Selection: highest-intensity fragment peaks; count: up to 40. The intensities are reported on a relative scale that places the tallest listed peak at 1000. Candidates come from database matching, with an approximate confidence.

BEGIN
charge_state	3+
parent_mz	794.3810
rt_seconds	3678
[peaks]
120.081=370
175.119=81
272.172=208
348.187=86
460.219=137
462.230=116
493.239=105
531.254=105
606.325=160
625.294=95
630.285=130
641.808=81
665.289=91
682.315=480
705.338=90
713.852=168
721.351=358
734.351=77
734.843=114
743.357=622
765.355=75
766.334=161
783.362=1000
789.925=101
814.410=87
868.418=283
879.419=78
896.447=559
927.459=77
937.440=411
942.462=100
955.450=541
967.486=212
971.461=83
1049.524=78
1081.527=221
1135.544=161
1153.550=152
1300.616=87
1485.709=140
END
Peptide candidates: none found

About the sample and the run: The sample under study is from Caenorhabditis elegans. Sample conditions: treatment: BS3 cross-linking; dose: 0.5 mM BS3; extract: in-gel trypsin digest of cross-linked bands. The proteins had been digested by trypsin. Measured on Orbitrap Ascend.